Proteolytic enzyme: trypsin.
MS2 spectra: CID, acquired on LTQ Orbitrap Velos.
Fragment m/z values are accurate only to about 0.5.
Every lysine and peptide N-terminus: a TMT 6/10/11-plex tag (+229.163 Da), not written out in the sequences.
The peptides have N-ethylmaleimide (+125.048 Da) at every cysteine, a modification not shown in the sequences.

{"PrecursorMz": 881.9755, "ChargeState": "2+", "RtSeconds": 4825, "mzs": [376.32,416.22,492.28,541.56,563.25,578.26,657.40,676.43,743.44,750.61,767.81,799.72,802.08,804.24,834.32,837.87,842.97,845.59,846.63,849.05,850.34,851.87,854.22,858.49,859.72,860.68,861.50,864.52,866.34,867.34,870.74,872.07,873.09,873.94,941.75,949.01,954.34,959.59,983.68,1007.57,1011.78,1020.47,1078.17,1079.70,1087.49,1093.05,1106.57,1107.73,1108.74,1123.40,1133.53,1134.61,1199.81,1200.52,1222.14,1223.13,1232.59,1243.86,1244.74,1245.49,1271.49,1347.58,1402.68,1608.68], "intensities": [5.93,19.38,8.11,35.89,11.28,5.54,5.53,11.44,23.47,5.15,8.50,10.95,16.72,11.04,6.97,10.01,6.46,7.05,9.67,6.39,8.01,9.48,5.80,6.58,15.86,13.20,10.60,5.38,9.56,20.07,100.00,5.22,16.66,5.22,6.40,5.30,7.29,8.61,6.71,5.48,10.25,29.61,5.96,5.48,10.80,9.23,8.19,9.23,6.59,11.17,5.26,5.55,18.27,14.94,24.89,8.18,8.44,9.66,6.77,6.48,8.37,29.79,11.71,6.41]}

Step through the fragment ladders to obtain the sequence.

Since the precursor at m/z 881.9755 has charge 2+, its neutral mass is 1761.936 Da.

y series from the C-terminal end, starting value H2O + H+ (19.018):
y? 416.22: +397.20 = an unresolved gap
y? 743.44: +327.22 = a gap that fits C(+125.05) + V (order open)
y? 858.49: +115.05 = D
y? 959.59: +101.10 = T
y? 1087.49: +127.90 = Q
y? 1200.52: +113.03 = L/I
y? 1402.68: +202.16 = a gap that fits A + M, or D + S, or T + T (order open)
End of the y ladder to MH+: 360.26 = M with the terminal +229.16

In the b series, reading runs from the N-terminus and begins at a proton (1.007):
b2 492.28: +491.27 = a gap that fits D + F, or D + M(+15.99), or M + M, or V + Y, after taking off the terminal +229.16 (order open)
b3 563.25: +70.97 = A
b4 676.43: +113.18 = L/I
b5 804.24: +127.81 = Q
b7 1020.47: +216.23 = a gap that fits D + T, or E + S (order open)
b8 1133.53: +113.06 = L/I
b9 1232.59: +99.06 = V
b10 1347.58: +114.99 = D
Mass difference, last b ion to MH+ minus H2O: 397.35 = an unresolved gap

From b 492.28, y 1402.68 and the neutral mass: 131.01 = M

Reading, N- to C-terminus: MMALQTDLVD{397.20} (unresolved stretches are given as masses). Read L as L or I.

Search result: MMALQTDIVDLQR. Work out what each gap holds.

397.20 Da is LQR, whose residues add up to 397.244.
Calculated mass 1761.932 Da; observed 1761.936 Da.

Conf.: confident, 99%
Fragment assignments:
mz,ion
1347.58,b10+
1020.47,b7+
743.44,y6+
416.22,y3+
873.09,prec-H2O++
1200.52,y10+
1402.68,y12+
676.43,b4+
563.25,b3+
804.24,b5+
1087.49,y9+
959.59,y8+
1232.59,b9+
492.28,b2+
858.49,y7+
1133.53,b8+